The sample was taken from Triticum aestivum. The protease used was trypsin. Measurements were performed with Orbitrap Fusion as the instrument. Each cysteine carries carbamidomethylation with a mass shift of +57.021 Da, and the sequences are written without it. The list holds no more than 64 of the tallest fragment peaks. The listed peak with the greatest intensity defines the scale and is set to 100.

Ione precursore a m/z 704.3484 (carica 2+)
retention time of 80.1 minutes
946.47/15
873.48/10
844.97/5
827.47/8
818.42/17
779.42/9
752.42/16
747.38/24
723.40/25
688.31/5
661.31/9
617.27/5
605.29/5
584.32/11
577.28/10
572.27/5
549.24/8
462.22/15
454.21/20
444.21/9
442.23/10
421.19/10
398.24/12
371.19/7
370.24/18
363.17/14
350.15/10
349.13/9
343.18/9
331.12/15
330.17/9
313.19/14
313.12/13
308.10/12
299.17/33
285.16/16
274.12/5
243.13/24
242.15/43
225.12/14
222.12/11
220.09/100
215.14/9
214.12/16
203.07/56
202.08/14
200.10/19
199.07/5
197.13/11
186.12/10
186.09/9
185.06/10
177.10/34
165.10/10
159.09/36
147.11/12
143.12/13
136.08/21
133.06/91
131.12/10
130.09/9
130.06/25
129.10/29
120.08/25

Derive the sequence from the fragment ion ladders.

The 2+ precursor at m/z 704.3484 corresponds to a neutral mass of 1406.682 Da.

Here is the y series, read from the C-terminus and starting from water plus a proton (19.018):
y1 133.06: +114.04 = N
y2 220.09: +87.03 = S
y3 349.13: +129.04 = E
y4 462.22: +113.09 = L/I
y6 661.31: +199.09 = maybe A + Q; order not shown
From the end of the y ladder to the whole peptide (MH+): 746.38 = residues left unassigned

b ladder (N-terminus first), start = proton (1.007):
b2 242.15: +241.14 = maybe L/I + Q; order not shown
b3 299.17: +57.02 = G
b4 398.24: +99.07 = V
b5 584.32: +186.08 = W
b6 747.38: +163.06 = Y
b7 818.42: +71.04 = A
b8 946.47: +128.05 = Q

So far the sequence reads (241.14 Da)GVWYAQLESN, with masses in place of the unread parts. Leu and Ile weigh the same, so both are written L.

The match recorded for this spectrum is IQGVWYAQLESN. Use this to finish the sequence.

241.14 = IQ (calculated 241.143)
Whole peptide: calculated 1406.683 Da, measured 1406.682.

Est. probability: 0.99
Labelled peaks: 133.06 = y1, 220.09 = y2, 349.13 = y3, 462.22 = y4, 661.31 = y6, 242.15 = b2, 299.17 = b3, 398.24 = b4, 584.32 = b5, 747.38 = b6, 818.42 = b7, 946.47 = b8, 202.08 = y2-H2O, 203.07 = y2-NH3, 331.12 = y3-H2O, 444.21 = y4-H2O, 572.27 = y5-H2O, 225.12 = b2-NH3, 370.24 = a4, 186.09 = internal QG, 200.10 = internal AQ, 215.14 = internal LE-CO, 243.13 = internal LE, 285.16 = internal QGV, 313.19 = internal AQL, 330.17 = internal LES, 343.18 = internal GVW, 350.15 = internal WY, 363.17 = internal YAQ, 371.19 = internal QLE, 421.19 = internal WYA, 442.23 = internal AQLE, 549.24 = internal WYAQ, 136.08 = imm. Y, 159.09 = imm. W